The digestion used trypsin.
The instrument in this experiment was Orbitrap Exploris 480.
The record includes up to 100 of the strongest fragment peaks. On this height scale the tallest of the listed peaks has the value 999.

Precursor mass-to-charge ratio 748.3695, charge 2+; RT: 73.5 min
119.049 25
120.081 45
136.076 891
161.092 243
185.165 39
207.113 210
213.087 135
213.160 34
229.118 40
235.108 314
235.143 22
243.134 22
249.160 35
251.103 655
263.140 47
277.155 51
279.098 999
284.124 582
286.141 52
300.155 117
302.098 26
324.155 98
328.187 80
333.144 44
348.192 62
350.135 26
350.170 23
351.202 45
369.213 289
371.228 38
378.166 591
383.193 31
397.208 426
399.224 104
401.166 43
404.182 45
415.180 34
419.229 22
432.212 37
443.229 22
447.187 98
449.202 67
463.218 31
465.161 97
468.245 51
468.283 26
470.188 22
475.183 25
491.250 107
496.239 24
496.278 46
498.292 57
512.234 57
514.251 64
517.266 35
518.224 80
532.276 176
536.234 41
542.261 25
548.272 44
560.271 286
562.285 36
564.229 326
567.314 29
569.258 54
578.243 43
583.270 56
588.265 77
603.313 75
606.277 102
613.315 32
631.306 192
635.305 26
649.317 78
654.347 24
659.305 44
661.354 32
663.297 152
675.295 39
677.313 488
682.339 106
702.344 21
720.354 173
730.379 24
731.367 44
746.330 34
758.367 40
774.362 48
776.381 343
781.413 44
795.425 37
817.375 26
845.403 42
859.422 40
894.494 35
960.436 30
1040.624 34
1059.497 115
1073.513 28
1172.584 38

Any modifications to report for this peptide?
No, nothing to report.

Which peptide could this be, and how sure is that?
DYVIDAVPDAIYAA, firm

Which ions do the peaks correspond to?
279.10: b2+
136.08: imm(Y)
251.10: a2+
378.17: b3+
284.12: internal-PDA
677.31: b6+
397.21: internal-PDAI
776.38: b7+
235.11: internal-YA
560.27: internal-PDAIY
161.09: y2+
207.11: internal-YA-CO
631.31: internal-PDAIYA
720.35: y7+
213.09: internal-PD
300.16: internal-IDA
1059.50: b10+
491.25: b4+
399.22: internal-VIDA
606.28: b5+
324.16: y3+
328.19: internal-VID
649.32: a6+
588.27: b5-H2O+
348.19: internal-AIY
286.14: internal-DAV
277.16: internal-IY
263.14: internal-YV
659.31: b6-H2O+
758.37: b7-H2O+
229.12: internal-ID
185.17: internal-VI-CO
1172.58: b11+
249.16: internal-IY-CO
213.16: internal-VI
463.22: internal-DAIY
383.19: internal-DAVP
350.17: a3+
235.14: internal-YV-CO
419.23: y4-H2O+
702.34: y7-H2O+

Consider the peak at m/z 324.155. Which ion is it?
Identity of m/z 324.155: y3+ - the last 3 residues (YAA), charge 1+.

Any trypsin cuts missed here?
None.

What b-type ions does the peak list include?
b2, b3, b4, b5, b6, b7, b10 and b11.

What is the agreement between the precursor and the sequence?
Compared with the calculated m/z (748.3694), the error amounts to +0.1 ppm.